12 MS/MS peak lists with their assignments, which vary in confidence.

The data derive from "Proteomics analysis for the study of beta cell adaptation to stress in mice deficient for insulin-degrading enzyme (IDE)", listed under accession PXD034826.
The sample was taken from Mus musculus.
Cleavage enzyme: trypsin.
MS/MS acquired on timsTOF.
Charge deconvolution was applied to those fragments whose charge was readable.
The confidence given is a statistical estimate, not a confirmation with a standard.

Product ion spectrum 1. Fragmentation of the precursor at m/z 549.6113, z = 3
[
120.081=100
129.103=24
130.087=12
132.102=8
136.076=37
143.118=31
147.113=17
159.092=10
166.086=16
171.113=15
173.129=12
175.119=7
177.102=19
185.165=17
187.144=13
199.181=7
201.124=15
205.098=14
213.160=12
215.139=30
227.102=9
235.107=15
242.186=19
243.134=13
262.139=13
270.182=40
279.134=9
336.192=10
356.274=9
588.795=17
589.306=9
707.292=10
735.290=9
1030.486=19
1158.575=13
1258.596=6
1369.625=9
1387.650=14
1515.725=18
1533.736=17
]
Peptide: IEEVPELPLVVEDK plus a calcium ion in place of two protons (+37.947 Da), site not determined - 0.40 or another sequence or form - 0.60
Observed mass: 1645.812 Da
Identified fragments: y1-18 = 129.103, y1-17 = 130.087, y1 = 147.113, a2 = 215.139, b2 = 243.134, y2 = 262.139, y10^2+ = 588.795, a6 = 707.292, b6 = 735.290, y10-18 = 1158.575, y13-18 = 1515.725, y13 = 1533.736

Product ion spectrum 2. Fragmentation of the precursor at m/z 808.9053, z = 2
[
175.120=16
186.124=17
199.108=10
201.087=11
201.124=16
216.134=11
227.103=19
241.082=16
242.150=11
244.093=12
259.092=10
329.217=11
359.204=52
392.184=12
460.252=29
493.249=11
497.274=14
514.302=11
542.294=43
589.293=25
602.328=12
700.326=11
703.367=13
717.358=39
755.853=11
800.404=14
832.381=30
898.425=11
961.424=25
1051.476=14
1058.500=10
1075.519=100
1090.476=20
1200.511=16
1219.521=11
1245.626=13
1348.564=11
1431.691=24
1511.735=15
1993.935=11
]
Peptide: [Carbamidomethyl]-KGEGLPNFDNNNIK - 0.30 or K[Carbamidomethyl]GEGLPNFDNNNIK - 0.10 or another sequence or form - 0.60
Observed mass: 1615.796 Da
Identified fragments, assuming the first: b1 = 186.124, internal-GEG = 244.093, a5 = 514.302, b5 = 542.294, y5 = 602.328, y6-17 = 700.326, y6 = 717.358, y9-17 = 1058.500, y9 = 1075.519, y11 = 1245.626, y13 = 1431.691

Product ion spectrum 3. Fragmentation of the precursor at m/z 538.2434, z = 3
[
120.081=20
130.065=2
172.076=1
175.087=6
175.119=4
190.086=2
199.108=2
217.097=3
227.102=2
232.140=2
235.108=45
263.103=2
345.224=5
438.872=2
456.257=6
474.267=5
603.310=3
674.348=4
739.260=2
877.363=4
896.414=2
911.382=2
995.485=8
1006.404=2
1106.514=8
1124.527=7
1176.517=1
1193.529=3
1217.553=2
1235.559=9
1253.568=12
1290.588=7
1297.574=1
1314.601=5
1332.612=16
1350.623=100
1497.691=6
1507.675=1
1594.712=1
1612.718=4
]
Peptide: not identified
Observed mass: 1611.708 Da

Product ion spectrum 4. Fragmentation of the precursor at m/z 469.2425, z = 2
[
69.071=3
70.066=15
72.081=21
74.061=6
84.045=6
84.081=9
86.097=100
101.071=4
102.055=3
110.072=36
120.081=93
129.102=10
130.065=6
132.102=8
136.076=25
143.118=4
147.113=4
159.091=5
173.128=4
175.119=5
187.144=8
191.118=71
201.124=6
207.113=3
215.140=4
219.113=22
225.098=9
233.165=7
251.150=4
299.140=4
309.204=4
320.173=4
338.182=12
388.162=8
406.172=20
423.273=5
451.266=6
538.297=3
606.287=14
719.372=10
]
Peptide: AFISIHSY - 0.35 or another sequence or form - 0.65
Observed mass: 936.470 Da
Identified fragments: imm(L/I) = 86.097, imm(H) = 110.072, imm(F) = 120.081, imm(Y) = 136.076, internal-IS-28 = 173.128, a2 = 191.118, internal-IS = 201.124, b2 = 219.113, internal-HS = 225.098, internal-IH = 251.150, internal-SIH-18 = 320.173, internal-SIH = 338.182, y3-18 = 388.162, y3 = 406.172, internal-ISIH = 451.266, y5 = 606.287, y6 = 719.372

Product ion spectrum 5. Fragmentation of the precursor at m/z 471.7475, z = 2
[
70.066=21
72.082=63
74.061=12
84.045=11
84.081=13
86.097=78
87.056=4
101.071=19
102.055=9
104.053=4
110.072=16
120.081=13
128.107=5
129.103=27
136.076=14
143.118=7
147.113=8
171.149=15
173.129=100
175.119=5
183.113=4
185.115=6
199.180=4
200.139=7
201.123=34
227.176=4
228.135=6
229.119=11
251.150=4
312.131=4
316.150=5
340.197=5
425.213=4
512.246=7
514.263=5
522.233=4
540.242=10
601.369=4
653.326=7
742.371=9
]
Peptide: TVDLSSHLA - 0.45 or another sequence or form - 0.55
Observed mass: 941.480 Da
Identified fragments: imm(V) = 72.082, a1 = 74.061, imm(L/I) = 86.097, imm(H) = 110.072, a2 = 173.129, b2-18 = 183.113, b2 = 201.123, internal-DL = 229.119, internal-HL = 251.150, internal-SSH = 312.131, b3 = 316.150, y3 = 340.197, internal-LSSH = 425.213, y5 = 514.263, y7 = 742.371

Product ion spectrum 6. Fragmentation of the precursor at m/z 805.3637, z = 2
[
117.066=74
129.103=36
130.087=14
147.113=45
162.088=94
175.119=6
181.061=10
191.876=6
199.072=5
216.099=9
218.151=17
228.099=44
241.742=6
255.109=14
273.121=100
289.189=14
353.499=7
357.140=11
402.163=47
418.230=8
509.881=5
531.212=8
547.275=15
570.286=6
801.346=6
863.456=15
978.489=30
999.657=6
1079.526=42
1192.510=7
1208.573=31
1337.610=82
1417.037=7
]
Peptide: [Carbamidomethyl]-SQEETDSTKEEAAK - 0.75 or another sequence or form - 0.25
Observed mass: 1608.713 Da
Identified fragments: a1 = 117.066, y1-18 = 129.103, y1-17 = 130.087, y1 = 147.113, y2 = 218.151, b2-18 = 255.109, b2 = 273.121, y3 = 289.189, b3 = 402.163, y4 = 418.230, b4 = 531.212, y5 = 547.275, y8 = 863.456, y9 = 978.489, y10 = 1079.526, b10 = 1192.510, y11 = 1208.573, y12 = 1337.610

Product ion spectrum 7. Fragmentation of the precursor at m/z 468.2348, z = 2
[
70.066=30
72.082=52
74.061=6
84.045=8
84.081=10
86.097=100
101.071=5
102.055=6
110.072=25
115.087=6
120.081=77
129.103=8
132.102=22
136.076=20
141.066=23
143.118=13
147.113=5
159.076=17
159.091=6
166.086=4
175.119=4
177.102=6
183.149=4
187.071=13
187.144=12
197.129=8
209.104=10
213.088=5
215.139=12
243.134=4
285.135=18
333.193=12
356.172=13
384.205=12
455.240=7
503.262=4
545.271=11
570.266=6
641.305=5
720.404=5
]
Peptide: ADVFHAYL - 0.70 or another sequence or form - 0.30
Observed mass: 934.455 Da
Identified fragments: imm(V) = 72.082, imm(L/I) = 86.097, imm(H) = 110.072, imm(F) = 120.081, y1 = 132.102, imm(Y) = 136.076, a2 = 159.076, b2 = 187.071, internal-HA = 209.104, internal-FH = 285.135, internal-FHA = 356.172, internal-VFH = 384.205, internal-VFHA = 455.240, y4 = 503.262, b5 = 570.266, b6 = 641.305

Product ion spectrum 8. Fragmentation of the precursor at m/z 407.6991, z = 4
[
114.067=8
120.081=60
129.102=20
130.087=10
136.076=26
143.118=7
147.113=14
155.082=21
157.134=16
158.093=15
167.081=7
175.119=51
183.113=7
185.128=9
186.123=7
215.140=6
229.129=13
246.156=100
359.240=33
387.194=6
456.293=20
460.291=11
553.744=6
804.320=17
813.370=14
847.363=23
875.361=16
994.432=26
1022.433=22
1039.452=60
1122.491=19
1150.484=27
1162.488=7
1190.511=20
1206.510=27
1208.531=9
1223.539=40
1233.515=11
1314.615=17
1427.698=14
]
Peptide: EAINVEQAFQTIAR + a calcium ion in place of two protons (+37.947 Da) (site open) - 0.40 or another sequence or form - 0.60
Observed mass: 1626.767 Da
Identified fragments: imm(F) = 120.081, internal-AI-28 = 157.134, y1-17 = 158.093, y1 = 175.119, internal-AI = 185.128, internal-TI = 215.140, y2-17 = 229.129, y2 = 246.156, y3 = 359.240, y4 = 460.291, b7-18 = 804.320, b8-18 = 875.361, b9-18 = 1022.433, b10-18 = 1150.484, y11 = 1314.615, y12 = 1427.698

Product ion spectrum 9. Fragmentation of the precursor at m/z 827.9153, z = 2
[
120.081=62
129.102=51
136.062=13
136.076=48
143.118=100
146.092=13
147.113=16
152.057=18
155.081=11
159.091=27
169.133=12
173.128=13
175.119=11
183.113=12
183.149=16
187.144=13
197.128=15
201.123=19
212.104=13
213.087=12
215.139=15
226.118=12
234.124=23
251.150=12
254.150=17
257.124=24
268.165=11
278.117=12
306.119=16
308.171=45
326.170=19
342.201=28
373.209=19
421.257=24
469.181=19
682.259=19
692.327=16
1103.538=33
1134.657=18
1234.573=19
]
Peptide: [Carbamidomethyl]-IHIMPSLNPDGFEK - 0.20 or IH[Carbamidomethyl]IMPSLNPDGFEK - 0.15 or another sequence or form - 0.65
Observed mass: 1653.816 Da
Identified fragments, assuming the first: imm(F) = 120.081, y1-18 = 129.102, a1 = 143.118, y1 = 147.113, b2 = 308.171, b3 = 421.257, y6 = 692.327, y10 = 1103.538, y11 = 1234.573

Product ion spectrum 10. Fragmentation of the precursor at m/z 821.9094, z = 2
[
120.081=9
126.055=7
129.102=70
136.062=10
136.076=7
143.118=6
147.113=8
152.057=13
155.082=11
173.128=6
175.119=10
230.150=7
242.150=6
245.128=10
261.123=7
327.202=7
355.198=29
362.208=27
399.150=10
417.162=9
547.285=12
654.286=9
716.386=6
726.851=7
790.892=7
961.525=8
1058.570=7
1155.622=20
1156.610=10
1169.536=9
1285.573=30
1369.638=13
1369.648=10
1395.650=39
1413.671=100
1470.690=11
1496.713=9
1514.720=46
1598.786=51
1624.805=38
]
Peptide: TKPYIQVDIGGGQTK with a calcium ion in place of two protons (+37.947 Da); the site is not settled - 0.40 or another sequence or form - 0.60
Observed mass: 1641.804 Da
Identified fragments: y1-18 = 129.102, imm(Y) = 136.076, y1 = 147.113, b2 = 230.150, b3 = 327.202, y6 = 547.285, b13 = 1395.650, y13 = 1413.671, b14 = 1496.713

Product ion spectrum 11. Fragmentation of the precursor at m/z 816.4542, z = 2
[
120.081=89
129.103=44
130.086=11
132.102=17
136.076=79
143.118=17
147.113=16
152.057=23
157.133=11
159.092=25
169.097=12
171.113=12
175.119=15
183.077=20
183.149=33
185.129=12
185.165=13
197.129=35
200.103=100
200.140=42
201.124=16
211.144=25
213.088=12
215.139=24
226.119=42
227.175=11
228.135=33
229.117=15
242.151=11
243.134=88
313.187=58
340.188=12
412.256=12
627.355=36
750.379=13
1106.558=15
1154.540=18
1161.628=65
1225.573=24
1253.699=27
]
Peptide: AQLVVIAHDVDPIEL - 0.80 or another sequence or form - 0.20
Observed mass: 1630.894 Da
Identified fragments: y1 = 132.102, b2-17 = 183.077, b2 = 200.103, y2-18 = 243.134, b3 = 313.187, internal-PIE = 340.188, b4 = 412.256, b11 = 1161.628

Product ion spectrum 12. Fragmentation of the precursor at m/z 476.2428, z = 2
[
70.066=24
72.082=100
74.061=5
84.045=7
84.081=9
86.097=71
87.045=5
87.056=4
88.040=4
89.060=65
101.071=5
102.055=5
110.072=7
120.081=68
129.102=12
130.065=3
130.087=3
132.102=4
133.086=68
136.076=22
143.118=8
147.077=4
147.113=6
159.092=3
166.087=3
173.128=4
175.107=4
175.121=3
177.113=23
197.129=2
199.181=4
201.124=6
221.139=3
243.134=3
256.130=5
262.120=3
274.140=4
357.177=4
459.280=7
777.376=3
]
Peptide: no reliable match
Observed mass: 950.471 Da